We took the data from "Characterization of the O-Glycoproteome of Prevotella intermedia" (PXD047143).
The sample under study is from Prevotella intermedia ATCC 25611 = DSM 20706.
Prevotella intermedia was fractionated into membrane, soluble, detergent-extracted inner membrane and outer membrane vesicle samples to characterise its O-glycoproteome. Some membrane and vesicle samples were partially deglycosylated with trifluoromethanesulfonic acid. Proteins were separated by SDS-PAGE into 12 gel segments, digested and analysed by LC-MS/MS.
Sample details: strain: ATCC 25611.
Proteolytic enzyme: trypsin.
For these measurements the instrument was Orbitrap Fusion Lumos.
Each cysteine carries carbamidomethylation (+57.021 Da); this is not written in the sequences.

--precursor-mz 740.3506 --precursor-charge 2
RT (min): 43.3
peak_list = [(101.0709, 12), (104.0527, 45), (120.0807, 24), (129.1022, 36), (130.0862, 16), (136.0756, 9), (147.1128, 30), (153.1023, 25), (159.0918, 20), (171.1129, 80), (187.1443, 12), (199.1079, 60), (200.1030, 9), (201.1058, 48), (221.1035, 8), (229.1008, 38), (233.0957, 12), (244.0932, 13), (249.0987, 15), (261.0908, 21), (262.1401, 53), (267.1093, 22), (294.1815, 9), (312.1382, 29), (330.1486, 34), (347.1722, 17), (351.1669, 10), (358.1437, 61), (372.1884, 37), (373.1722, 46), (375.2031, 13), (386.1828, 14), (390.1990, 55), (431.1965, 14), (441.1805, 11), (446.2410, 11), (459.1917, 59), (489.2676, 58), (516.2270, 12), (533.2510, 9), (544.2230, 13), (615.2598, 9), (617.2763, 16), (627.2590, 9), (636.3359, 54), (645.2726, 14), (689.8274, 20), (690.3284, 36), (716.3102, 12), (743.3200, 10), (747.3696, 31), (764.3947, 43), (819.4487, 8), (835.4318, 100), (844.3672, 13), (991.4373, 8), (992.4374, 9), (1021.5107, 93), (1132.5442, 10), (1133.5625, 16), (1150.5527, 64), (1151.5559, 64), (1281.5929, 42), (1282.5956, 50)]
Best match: TPMEWAQFVQDK
Certainty: 99%
Elemental formula: C67H98N16O20S; Calculated mass: 1478.6864 Da; Mass error: +0.2 ppm; Precursor neutral mass: 1478.687 Da; Stretches of unproven order: none
Annotation:
ion	m/z
Q immonium	101.0709
M immonium	104.0527
F immonium	120.0807
y1-H2O	129.1022
y1-NH3	130.0862
y1	147.1128
W immonium	159.0918
a2	171.1129
b2	199.1079
internal-AQ	200.1030
internal-PM-CO	201.1058
internal-PM	229.1008
internal-ME-CO	233.0957
internal-QD	244.0932
internal-ME	261.0908
y2	262.1401
b3-H2O	312.1382
b3	330.1486
internal-AQF	347.1722
internal-PME	358.1437
y3-H2O	372.1884
y3-NH3	373.1722
internal-QFV	375.2031
internal-WAQ	386.1828
y3	390.1990
a4	431.1965
b4-H2O	441.1805
internal-AQFV	446.2410
b4	459.1917
y4	489.2676
internal-WAQF	533.2510
internal-PMEW	544.2230
internal-PMEWA	615.2598
a5	617.2763
b5-H2O	627.2590
y5	636.3359
b5	645.2726
y11²⁺	689.8274
b6	716.3102
internal-PMEWAQ	743.3200
y6-NH3	747.3696
y6	764.3947
y7	835.4318
b7	844.3672
b8	991.4373
b8 isotope	992.4374
y8	1021.5107
y9-H2O	1132.5442
y9	1150.5527
y9 isotope	1151.5559
y10	1281.5929
y10 isotope	1282.5956